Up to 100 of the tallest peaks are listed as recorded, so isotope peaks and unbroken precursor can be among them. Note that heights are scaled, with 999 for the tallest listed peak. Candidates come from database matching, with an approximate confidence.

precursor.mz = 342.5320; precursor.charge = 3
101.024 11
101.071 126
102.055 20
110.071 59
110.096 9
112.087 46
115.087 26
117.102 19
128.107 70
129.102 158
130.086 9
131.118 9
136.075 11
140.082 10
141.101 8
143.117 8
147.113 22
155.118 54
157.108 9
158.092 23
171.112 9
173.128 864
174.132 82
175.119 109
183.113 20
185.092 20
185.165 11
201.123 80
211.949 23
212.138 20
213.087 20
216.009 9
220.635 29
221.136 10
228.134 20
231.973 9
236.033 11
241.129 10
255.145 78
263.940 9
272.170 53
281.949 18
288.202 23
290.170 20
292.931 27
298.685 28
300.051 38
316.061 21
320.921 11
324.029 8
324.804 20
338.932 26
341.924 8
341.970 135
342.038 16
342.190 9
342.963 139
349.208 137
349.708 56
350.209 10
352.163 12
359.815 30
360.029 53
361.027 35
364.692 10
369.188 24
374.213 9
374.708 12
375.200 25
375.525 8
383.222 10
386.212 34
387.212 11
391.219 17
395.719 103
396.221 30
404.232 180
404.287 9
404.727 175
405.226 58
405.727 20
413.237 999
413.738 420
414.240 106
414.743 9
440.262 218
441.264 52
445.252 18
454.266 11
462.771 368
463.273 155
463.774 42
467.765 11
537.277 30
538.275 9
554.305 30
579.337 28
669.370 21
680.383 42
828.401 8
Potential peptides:
1. TVQTRPAPR [99%]
Explained intensity: 74% | Backbone bonds with an ion: 7 of 8 | Source protein: Spindle and centriole-associated protein 1 (Spice1, Q8C804) | Location: 561-569
Identified fragments:
413.24	y7 2+
173.13	a2
413.74	y7 2+ isotope
462.77	y8 2+
440.26	y4
404.23	y7-H2O 2+
404.73	y7-NH3 2+
463.27	y8 2+ isotope
349.21	y6 2+
101.07	Imm-Q
175.12	y1
414.24	y7 2+ 2nd isotope
174.13	a2 isotope
201.12	b2
255.15	y2-NH3
405.23	y7-NH3 2+ isotope
349.71	y6 2+ isotope
272.17	y2
441.26	y4 isotope
112.09	Imm-R-NH3
680.38	y6-NH3
463.77	y8 2+ 2nd isotope
386.21	internal QTR
220.64	y4 2+
579.34	y5-NH3
298.69	y5 2+
158.09	y1-NH3
228.13	internal VQ
183.11	b2-H2O
290.17	y5-NH3 2+
405.73	y7-NH3 2+ 2nd isotope
387.21	internal QTR isotope
350.21	y6 2+ 2nd isotope
221.14	y4 2+ isotope
157.11	y1-H2O
414.74	y7 2+ 3rd isotope

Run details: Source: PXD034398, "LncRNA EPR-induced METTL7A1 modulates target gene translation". The biological source of the sample is Mus musculus. Enzyme: trypsin. The mass spectrometer used for acquisition was Q Exactive.